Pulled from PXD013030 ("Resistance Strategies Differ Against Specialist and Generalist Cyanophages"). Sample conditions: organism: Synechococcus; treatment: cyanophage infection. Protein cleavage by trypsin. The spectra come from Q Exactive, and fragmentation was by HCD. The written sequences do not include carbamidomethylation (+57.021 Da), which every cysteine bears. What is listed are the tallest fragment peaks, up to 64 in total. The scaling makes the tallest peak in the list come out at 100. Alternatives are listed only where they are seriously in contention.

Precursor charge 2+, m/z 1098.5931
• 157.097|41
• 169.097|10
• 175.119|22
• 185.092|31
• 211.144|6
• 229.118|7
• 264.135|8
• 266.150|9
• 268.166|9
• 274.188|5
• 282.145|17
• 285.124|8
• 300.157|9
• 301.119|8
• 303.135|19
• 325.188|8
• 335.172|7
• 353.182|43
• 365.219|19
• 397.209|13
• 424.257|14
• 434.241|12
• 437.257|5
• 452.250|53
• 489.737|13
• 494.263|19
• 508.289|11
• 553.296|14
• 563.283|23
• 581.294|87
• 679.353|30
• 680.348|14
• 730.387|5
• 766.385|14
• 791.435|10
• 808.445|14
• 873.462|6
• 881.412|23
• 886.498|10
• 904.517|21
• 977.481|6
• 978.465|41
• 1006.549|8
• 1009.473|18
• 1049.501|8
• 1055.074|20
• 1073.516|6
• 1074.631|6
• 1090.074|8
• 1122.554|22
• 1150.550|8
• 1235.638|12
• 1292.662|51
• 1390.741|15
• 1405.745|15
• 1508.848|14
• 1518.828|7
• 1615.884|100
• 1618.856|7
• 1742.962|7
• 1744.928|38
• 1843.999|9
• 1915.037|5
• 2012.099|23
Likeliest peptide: SPPAVEPLLGLLQSDGNAYVR 98%
Modified residues: none | Calculated mass: 2195.1586 Da | Error: +5.9 ppm | Bond coverage: 17 of 20 | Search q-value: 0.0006 | Observed mass: 2195.172 Da
Peak identities: a2 = 157.097; int(PA) = 169.097; y1 = 175.119; b2 = 185.092; int(PL) = 211.144; int(VE) = 229.118; b3-H2O = 264.135; int(PPA) = 266.150; int(PAV) = 268.166; y2 = 274.188; b3 = 282.145; int(AVE) = 300.157; a4 = 325.188; b4-H2O = 335.172; b4 = 353.182; int(PPAV) = 365.219; int(PAVE) = 397.209; a5 = 424.257; b5-H2O = 434.241; b5 = 452.250; int(PPAVE) = 494.263; y4 = 508.289; a6 = 553.296; b6-H2O = 563.283; b6 = 581.294; y6 = 679.353; b8 = 791.435; y15++ = 808.445; y8 = 881.412; b9-H2O = 886.498; b9 = 904.517; y19++ = 1006.549; y9 = 1009.473; y20++ = 1055.074; precursor-NH3++ = 1090.074; y10 = 1122.554; y11 = 1235.638; y12 = 1292.662; y13 = 1405.745; y14 = 1518.828; y15 = 1615.884; y16 = 1744.928; y17 = 1843.999; y18 = 1915.037; y19 = 2012.099